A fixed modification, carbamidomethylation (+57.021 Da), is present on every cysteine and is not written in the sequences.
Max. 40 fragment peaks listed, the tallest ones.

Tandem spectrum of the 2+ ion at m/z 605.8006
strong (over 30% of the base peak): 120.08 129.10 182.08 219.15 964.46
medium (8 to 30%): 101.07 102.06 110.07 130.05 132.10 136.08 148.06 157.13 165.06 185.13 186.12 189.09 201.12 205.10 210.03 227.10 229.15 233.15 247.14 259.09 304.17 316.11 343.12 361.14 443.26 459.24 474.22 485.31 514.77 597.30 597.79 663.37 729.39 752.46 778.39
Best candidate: VFGEDGSGKTTL
Confidence: firm
PTMs: none | Formula: C52H83N13O20 | Calculated mass: 1209.5877 Da | Precursor mass error: -0.9 ppm | Share of listed intensity explained: 47% | Cleavages seen: 6 of 11 | Taxon: Homo sapiens | Residues the ladder does not order: V1-F2, G6-T10
Matched peaks: y1 at 132.10, y2 at 233.15, y7 at 663.37, y8 at 778.39, y10 at 964.46, b2 at 247.14, b3 at 304.17, y10-NH3++ at 474.22, a2 at 219.15, int. GK at 186.12, int. FG at 205.10, immonium E at 102.06, immonium F at 120.08

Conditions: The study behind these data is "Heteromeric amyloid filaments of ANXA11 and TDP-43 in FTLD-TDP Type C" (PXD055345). The sample material stems from Homo sapiens. Digestion: chymotrypsin. MS2 spectra: HCD, acquired on Q Exactive Plus.